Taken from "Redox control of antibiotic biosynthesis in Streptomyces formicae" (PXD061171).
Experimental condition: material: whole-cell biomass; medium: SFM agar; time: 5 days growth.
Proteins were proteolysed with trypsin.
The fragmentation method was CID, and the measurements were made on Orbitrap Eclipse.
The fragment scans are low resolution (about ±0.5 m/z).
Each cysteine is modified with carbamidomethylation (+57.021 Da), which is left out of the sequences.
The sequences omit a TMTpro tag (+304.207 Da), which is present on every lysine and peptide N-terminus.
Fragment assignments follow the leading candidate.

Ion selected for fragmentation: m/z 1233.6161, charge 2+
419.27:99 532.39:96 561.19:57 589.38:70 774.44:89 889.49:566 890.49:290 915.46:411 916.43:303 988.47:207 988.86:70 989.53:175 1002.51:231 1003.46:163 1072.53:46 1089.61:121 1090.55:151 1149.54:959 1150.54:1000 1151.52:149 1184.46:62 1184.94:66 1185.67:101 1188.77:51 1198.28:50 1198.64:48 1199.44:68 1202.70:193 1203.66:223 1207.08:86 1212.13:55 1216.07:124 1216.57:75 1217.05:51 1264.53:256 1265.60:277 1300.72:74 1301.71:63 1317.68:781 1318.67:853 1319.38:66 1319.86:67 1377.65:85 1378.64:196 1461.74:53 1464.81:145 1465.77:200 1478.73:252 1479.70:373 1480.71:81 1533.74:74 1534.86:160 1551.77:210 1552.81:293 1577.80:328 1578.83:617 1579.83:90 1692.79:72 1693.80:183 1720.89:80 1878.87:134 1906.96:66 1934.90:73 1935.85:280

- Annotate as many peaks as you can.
  561.19 → y4
915.46 → y7
1002.51 → y8
1149.54 → y9
1264.53 → y10
1377.65 → y11
1478.73 → y12
1577.80 → y13
1692.79 → y14
1934.90 → y17
419.27 → b1
532.39 → b2
589.38 → b3
774.44 → b5
889.49 → b6
988.47 → b7
1089.61 → b8
1202.70 → b9
1317.68 → b10
1464.81 → b11
1551.77 → b12
1461.74 → y12-NH3
1072.53 → b8-NH3
1185.67 → b9-NH3
1300.72 → b10-NH3
1533.74 → b12-H2O
1534.86 → b12-NH3
890.49 → b6 isotope
916.43 → y7 isotope
1003.46 → y8 isotope
1301.71 → b10-NH3 isotope

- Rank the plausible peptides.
    NLGGQDVTLDFSPAWQEER 0.99

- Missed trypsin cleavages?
  Count: 0.

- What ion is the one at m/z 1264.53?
  m/z 1264.53 = y10; the last 10 residues (DFSPAWQEER), charge 1+.